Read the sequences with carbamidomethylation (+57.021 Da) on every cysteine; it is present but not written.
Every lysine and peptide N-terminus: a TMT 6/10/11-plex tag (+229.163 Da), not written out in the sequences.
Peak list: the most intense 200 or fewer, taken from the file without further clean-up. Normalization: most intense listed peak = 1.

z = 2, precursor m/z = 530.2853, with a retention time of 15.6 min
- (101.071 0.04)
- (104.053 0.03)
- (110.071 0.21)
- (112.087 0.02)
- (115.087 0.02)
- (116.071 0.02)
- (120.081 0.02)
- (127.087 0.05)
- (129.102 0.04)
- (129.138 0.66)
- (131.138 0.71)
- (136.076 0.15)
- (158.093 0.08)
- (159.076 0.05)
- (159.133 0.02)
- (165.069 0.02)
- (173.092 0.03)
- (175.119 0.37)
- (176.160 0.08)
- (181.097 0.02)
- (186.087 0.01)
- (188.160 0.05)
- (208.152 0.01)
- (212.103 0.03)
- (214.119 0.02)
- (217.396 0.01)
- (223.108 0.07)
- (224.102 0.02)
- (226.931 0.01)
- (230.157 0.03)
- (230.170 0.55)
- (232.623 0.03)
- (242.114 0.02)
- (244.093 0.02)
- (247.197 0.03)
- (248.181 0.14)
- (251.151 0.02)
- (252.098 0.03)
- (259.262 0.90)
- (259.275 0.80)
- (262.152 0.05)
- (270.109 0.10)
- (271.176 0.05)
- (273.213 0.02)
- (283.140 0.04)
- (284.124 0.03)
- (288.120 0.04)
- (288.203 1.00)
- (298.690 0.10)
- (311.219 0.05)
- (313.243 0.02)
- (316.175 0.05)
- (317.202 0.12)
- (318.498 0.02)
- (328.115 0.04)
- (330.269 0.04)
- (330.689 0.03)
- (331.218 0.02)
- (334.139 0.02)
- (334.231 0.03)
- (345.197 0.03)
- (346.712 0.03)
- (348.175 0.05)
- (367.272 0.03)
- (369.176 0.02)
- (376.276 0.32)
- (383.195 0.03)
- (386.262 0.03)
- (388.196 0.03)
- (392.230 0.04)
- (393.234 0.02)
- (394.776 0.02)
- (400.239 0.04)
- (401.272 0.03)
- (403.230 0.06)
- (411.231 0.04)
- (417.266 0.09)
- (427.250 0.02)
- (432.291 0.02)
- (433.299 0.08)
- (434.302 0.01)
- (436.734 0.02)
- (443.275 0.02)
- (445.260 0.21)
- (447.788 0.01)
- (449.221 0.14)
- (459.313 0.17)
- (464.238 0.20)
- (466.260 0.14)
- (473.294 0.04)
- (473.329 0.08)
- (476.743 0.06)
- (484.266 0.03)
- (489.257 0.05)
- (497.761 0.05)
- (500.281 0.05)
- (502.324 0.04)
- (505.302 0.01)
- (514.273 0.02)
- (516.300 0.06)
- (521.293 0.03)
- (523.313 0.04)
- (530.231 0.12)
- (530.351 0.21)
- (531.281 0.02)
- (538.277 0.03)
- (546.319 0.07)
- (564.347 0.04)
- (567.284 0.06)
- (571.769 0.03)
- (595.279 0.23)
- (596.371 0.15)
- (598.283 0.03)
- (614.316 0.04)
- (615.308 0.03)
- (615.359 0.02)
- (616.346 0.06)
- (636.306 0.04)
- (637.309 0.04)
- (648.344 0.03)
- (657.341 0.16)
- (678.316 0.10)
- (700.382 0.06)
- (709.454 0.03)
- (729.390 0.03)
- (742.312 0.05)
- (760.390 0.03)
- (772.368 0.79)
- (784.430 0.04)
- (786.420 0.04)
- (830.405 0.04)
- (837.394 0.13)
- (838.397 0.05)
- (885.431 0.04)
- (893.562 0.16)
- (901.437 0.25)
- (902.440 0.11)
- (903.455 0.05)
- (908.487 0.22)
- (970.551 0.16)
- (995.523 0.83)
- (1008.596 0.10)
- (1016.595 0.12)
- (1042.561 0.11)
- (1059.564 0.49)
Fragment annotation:
101.07: immonium Q
112.09: immonium R-NH3
129.14: reporter ion
131.14: reporter ion
158.09: y1-NH3
175.12: y1
230.17: cleaved tag
271.18: y2-NH3
288.20: y2
317.20: b1
328.12: int PDD
403.23: y3
417.27: a2
427.25: b2-H2O
445.26: b2
598.28: y5-NH3
615.31: y5
657.34: b4
772.37: b5
1059.56: parent
Ranked matches:
1. SQPDDIR, probability 0.95
Chemical formula: C41[13C]4H75N12[15N]O16
Calculated mass: 1058.5559 Da
Precursor mass error: +0.1 ppm
Protein's organism: Bacillus subtilis
Precursor neutral mass: 1058.556 Da

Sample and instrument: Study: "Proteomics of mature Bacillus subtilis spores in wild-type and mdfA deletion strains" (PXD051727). Organism of origin: Bacillus subtilis PY79. Conditions of this sample: strain: PY79; material: mature spores; extract: high pH reversed-phase peptide fraction; fraction: 2. Protein cleavage by trypsin. Spectrometer: Orbitrap Fusion.